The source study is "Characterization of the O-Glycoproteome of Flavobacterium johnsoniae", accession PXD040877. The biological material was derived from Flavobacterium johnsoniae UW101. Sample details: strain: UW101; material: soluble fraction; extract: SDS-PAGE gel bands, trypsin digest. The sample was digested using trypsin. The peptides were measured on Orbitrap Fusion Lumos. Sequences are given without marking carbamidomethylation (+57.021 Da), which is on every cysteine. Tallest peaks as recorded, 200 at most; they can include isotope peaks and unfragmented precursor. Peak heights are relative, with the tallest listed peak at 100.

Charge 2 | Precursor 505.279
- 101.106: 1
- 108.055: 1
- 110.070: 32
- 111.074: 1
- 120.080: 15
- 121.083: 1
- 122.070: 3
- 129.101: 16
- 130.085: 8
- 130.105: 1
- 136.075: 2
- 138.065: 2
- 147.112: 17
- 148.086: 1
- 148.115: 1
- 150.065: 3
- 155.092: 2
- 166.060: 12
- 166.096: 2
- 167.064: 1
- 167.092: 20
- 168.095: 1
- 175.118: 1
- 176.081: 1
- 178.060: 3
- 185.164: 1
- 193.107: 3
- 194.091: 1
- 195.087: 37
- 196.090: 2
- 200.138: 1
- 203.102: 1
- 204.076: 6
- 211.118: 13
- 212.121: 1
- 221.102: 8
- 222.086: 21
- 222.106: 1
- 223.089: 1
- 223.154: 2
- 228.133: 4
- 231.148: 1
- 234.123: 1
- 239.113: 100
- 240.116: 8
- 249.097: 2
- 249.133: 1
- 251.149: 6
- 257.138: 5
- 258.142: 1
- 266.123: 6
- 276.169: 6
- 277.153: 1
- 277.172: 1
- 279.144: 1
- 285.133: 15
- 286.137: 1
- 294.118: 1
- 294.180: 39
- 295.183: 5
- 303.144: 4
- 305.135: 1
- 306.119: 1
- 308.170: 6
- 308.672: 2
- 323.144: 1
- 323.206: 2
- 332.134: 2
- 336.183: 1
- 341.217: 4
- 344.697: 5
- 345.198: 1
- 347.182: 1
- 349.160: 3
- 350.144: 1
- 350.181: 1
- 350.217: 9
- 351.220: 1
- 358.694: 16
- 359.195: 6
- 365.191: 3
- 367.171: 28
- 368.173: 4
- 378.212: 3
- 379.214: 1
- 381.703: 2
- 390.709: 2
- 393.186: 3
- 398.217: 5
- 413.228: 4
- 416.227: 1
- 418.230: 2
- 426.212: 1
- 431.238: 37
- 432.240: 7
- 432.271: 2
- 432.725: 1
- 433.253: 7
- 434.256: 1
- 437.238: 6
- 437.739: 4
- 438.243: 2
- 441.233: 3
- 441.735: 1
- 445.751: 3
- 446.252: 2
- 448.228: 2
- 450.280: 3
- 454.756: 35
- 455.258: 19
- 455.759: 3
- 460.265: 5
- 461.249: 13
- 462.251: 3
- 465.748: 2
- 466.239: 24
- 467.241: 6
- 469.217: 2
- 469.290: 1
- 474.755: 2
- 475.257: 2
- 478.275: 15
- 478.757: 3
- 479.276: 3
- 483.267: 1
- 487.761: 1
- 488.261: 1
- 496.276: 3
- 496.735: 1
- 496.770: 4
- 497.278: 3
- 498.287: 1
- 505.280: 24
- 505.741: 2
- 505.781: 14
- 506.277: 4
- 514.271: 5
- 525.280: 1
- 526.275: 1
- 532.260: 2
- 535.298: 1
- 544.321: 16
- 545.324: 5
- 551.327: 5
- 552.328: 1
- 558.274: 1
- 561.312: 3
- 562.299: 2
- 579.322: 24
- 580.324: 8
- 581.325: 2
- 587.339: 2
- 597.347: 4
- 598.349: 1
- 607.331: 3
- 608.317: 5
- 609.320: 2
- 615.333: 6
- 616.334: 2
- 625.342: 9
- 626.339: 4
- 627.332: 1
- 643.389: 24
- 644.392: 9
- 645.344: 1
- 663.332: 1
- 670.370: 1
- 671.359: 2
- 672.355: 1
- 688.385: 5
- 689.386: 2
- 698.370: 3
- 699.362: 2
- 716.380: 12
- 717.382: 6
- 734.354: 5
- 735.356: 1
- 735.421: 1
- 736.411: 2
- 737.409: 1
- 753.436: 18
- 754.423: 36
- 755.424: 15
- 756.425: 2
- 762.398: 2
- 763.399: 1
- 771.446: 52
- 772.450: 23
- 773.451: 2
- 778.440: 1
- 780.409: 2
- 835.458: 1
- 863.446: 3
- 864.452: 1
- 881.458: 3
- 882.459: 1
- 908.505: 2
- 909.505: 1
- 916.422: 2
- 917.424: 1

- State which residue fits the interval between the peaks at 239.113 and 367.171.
  The gap is 128.058, which matches glutamine (Q), residue mass 128.059.

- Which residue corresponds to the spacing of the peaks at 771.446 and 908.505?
  Gap 137.059: histidine (H), residue mass 137.059.

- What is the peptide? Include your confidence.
  #1 THQVIHFK, confident

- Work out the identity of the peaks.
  {"239.113": "b2", "771.446": "y6", "294.180": "y2", "431.238": "y3", "754.423": "y6-NH3", "454.756": "y7^2", "110.070": "immonium H", "367.171": "b3", "505.280": "p^2", "643.389": "y5", "466.239": "b4", "579.322": "b5", "772.450": "y6 isotope", "455.258": "y7^2 isotope", "147.112": "y1", "358.694": "b6^2", "544.321": "y4", "129.101": "y1-H2O", "755.424": "y6-NH3 isotope", "478.275": "int HQVI", "285.133": "int HF", "120.080": "immonium F", "505.781": "p^2 isotope", "211.118": "a2", "716.380": "b6", "350.217": "int VIH", "644.392": "y5 isotope", "580.324": "b5 isotope", "240.116": "b2 isotope", "221.102": "b2-H2O", "130.085": "y1-NH3", "432.240": "y3 isotope", "276.169": "y2-H2O", "251.149": "int IH", "266.123": "int HQ", "467.241": "b4 isotope", "717.382": "b6 isotope", "359.195": "b6^2 isotope", "688.385": "a6", "257.138": "int HF-CO", "295.183": "y2 isotope", "545.324": "y4 isotope", "551.327": "a5", "398.217": "int IHF", "496.770": "p-NH3^2", "368.173": "b3 isotope", "341.217": "int QVI", "413.228": "y3-H2O", "228.133": "int QV", "349.160": "b3-H2O", "365.191": "int HQV", "479.276": "int HQVI isotope", "863.446": "b7", "561.312": "b5-H2O", "698.370": "b6-H2O", "455.759": "y7^2 2nd isotope", "496.276": "p-H2O^2", "773.451": "y6 2nd isotope", "562.299": "b5-NH3", "438.243": "a4", "223.154": "int IH-CO", "689.386": "a6 isotope", "756.425": "y6-NH3 2nd isotope", "448.228": "b4-H2O", "581.325": "b5 2nd isotope", "908.505": "y7", "200.138": "int QV-CO", "286.137": "int HF isotope", "101.106": "immonium K", "351.220": "int VIH isotope", "111.074": "immonium H isotope", "864.452": "b7 isotope", "130.105": "y1-H2O isotope", "835.458": "a7", "909.505": "y7 isotope", "277.153": "y2-NH3", "121.083": "immonium F isotope", "212.121": "a2 isotope", "350.181": "b6-NH3^2", "148.115": "y1 isotope", "350.144": "b3-NH3", "552.328": "a5 isotope", "258.142": "int HF-CO isotope", "277.172": "y2-H2O isotope", "222.106": "b2-H2O isotope"}

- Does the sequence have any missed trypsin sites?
  No, none.

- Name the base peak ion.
  What appears at m/z 239.113 is b2, namely the first 2 residues (TH), charge 1+.

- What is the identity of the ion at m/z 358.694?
  The ion at m/z 358.694 is b6^2, corresponding to the first 6 residues (THQVIH), charge 2+.

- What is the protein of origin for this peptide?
  Transcriptional regulator, HxlR family (Fjoh_3989, A5FCR9), residues 45 to 52.